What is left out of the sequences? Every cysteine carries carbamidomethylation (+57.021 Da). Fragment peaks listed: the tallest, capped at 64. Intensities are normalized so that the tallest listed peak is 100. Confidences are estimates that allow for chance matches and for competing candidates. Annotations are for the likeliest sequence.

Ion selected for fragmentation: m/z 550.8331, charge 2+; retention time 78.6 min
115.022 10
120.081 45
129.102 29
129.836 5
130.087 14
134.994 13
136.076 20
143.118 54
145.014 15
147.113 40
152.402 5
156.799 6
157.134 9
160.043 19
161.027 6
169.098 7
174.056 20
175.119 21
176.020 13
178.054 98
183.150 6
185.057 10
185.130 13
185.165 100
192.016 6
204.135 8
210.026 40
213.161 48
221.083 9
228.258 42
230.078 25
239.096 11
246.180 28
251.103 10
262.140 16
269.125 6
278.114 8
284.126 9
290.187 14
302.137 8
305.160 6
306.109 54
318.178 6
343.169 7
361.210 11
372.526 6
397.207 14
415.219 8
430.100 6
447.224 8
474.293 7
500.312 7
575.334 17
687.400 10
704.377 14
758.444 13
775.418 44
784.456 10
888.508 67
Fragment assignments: y1 +K (147.11) | y2 +D (262.14) | y3 +V (361.21) | y4 +L (474.29) | y5 +T (575.33) | y6 +Q(+0.98) (704.38) | y7 +A (775.42) | y8 +L (888.51) | b2 +LV (213.16) | y1-18 (129.10) | y1-17 (130.09) | a2 (185.17) | internal AQ(+0.98)T-18 (284.13) | internal AQ(+0.98)T (302.14) | internal LAQ(+0.98)T (415.22)
First choice: LVLAQ(+0.98)TLVDK
Match confidence: 99%
Chemical formula: C50H89N11O16 | Monoisotopic mass: 1099.6489 Da | Matched intensity: 36% | Backbone bonds with an ion: 8 of 9 | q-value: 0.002 | Neutral mass: 1099.652 Da | Stretches of unproven order: L1-V2

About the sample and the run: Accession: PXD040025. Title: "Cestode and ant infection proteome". This one is from Temnothorax nylanderi. The protease used was trypsin. The spectra come from Q Exactive HF, and fragmentation was by HCD.